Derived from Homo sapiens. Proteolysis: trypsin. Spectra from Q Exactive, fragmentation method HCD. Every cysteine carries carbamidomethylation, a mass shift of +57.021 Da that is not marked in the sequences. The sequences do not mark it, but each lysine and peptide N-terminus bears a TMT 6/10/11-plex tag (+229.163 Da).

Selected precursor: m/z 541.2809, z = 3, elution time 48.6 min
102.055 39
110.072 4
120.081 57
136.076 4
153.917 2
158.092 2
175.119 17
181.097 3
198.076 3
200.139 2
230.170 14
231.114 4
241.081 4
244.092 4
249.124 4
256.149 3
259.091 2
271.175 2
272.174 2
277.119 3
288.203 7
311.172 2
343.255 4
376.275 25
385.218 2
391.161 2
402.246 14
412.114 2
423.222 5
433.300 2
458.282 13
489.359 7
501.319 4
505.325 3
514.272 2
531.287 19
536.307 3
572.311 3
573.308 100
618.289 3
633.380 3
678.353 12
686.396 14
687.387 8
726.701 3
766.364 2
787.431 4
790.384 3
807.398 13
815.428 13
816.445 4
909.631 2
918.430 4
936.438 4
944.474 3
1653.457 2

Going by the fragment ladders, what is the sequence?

The precursor sits at m/z 541.2809 with charge 3+, so the neutral mass is 1620.821 Da.

y ions: C-terminus first, starting mass water plus a proton (19.018):
y1 175.119: +156.101 = R
y2 288.203: +113.084 = L/I
y3 402.246: +114.043 = N
y4 531.287: +129.041 = E
y5 678.353: +147.066 = F
y6 807.398: +129.045 = E
y7 936.438: +129.040 = E
From the last y ion to the whole peptide (MH+): 685.39 = residues left unassigned

From a start of one proton (1.007), the b ions read from the N-terminal end:
b1 343.255: +342.248 = L/I with the terminal +229.16
b2 458.282: +115.027 = D
b3 573.308: +115.026 = D
b4 686.396: +113.088 = L/I
b5 815.428: +129.032 = E
b6 944.474: +129.046 = E

The matched peptide is LDDIEEFENIR, calculated mass 1620.820 Da. The ladders do not distinguish L from I.

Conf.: 99%
Interpreted peaks: [(102.055, "immonium E"), (120.081, "immonium F"), (158.092, "y1-NH3"), (175.119, "y1"), (230.170, "intact tag"), (241.081, "int(EE-H2O)"), (244.092, "int(EN)"), (249.124, "int(EF-CO)"), (259.091, "int(EE)"), (271.175, "y2-NH3"), (277.119, "int(EF)"), (288.203, "y2"), (343.255, "b1"), (385.218, "y3-NH3"), (391.161, "int(FEN)"), (402.246, "y3"), (458.282, "b2"), (531.287, "y4"), (573.308, "b3"), (678.353, "y5"), (686.396, "b4"), (790.384, "y6-NH3"), (807.398, "y6"), (815.428, "b5"), (918.430, "y7-H2O"), (936.438, "y7"), (944.474, "b6")]